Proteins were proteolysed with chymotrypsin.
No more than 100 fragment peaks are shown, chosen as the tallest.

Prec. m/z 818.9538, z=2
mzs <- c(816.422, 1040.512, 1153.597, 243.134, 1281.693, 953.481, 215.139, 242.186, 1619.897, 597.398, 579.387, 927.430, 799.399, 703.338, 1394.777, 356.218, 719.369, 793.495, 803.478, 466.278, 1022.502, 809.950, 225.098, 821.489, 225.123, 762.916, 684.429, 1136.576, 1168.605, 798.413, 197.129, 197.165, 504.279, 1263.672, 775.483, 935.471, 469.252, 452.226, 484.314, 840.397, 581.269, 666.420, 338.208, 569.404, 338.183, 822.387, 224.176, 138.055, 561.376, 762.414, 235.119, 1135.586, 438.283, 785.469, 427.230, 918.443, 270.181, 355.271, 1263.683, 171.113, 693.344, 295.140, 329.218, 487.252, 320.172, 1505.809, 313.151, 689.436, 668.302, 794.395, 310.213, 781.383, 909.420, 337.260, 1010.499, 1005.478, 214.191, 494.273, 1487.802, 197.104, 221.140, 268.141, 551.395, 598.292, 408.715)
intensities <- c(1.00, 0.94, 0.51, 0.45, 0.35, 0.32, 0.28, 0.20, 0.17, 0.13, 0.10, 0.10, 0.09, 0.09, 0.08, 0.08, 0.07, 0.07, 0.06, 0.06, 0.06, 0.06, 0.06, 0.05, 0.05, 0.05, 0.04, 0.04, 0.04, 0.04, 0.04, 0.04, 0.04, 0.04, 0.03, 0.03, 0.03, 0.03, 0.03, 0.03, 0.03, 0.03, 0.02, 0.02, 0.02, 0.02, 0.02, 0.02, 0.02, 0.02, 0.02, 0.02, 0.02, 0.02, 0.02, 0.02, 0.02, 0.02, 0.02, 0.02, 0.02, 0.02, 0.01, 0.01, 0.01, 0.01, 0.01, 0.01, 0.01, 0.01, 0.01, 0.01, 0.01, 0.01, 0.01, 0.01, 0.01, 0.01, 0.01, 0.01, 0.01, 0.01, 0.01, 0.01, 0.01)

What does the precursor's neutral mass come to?
First m/z − 1.00728, then × 2: 1635.893 Da.

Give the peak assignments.
197.104	int SH-CO
214.191	int IK-CO
215.139	a2+
225.098	int SH
225.123	b2-H2O+
235.119	int HP
242.186	int IK
243.134	b2+
295.140	int PSQ-H2O
313.151	int PSQ
320.172	int ISH-H2O
329.218	int KIS
338.183	int ISH
338.208	b3-H2O+
355.271	int LIK
356.218	b3+
408.715	y7++
466.278	int KISH
469.252	int PSQR
484.314	b4+
487.252	y4-NH3+
504.279	y4+
569.404	a5+
579.387	b5-H2O+
597.398	b5+
598.292	int PSQRE
666.420	b6-H2O+
684.429	b6+
719.369	y6+
793.495	a7+
798.413	y7-H2O+
799.399	y7-NH3+
803.478	b7-H2O+
809.950	prec-H2O++
816.422	y7+
821.489	b7+
935.471	y8-H2O+
953.481	y8+
1022.502	y9-H2O+
1040.512	y9+
1135.586	y10-H2O+
1136.576	y10-NH3+
1153.597	y10+
1263.683	y11-H2O+
1281.693	y11+
1394.777	y12+
1487.802	b13-H2O+
1505.809	b13+

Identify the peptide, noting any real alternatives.
ELIKISHPSQRESL - confident, 99%

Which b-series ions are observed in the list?
b2, b3, b4, b5, b6, b7 and b13.

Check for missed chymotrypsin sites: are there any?
Cleavage was missed after L2, for a total of 1.

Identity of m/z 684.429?
That peak, m/z 684.429, is b6+: the first 6 residues (ELIKIS), charge 1+.

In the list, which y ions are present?
y4, y6, y7, y8, y9, y10, y11 and y12.